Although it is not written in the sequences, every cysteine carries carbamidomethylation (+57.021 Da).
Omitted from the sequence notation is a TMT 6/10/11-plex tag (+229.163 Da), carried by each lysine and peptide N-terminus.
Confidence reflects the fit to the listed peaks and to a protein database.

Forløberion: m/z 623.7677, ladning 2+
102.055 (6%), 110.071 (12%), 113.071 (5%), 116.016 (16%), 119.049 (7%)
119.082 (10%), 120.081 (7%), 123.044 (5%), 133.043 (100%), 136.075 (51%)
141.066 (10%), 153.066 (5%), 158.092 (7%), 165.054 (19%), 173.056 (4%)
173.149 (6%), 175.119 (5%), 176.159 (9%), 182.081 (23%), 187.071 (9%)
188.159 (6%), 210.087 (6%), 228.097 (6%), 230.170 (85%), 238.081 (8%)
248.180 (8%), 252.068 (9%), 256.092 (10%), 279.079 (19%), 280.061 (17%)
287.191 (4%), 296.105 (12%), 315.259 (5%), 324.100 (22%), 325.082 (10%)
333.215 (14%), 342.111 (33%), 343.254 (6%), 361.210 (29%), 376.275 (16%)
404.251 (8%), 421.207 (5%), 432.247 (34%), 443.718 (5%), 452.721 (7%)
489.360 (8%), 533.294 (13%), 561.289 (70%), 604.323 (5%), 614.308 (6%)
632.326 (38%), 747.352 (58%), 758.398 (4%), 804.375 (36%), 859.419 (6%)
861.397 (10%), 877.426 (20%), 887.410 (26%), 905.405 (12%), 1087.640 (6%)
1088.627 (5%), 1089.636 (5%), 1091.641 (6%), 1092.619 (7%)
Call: MAEADGTCY (very high)
Modifications: only the fixed ones; Molecular formula: C48[13C]4H80N11[15N]O19S2; Explained intensity: 63%; Backbone bonds with an ion: 8 of 8; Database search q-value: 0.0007; Measured neutral mass: 1245.521 Da; Termini: one end was not made by the enzyme; Stretches of unproven order: none
Fragment assignments: y1+ 182.081 | y2+ 342.111 | b1+ 361.210 | b2+ 432.247 | b3+ 561.289 | b4+ 632.326 | b5+ 747.352 | b6+ 804.375 | y2-H2O+ 324.100 | b7-H2O+ 887.410 | a1+ 333.215 | a2+ 404.251 | a3+ 533.294 | internal DG 173.056 | internal AD 187.071 | E immonium 102.055 | C(cam) immonium 133.043 | Y immonium 136.075 | cleaved tag 230.170

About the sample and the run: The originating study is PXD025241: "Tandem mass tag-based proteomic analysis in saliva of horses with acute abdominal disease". Sampled organism(s): Equus caballus. Sample conditions: material: saliva; mixed conditions: acute abdominal disease and healthy horses with pooled internal standard. The proteins had been digested by trypsin. MS used: Q Exactive Plus.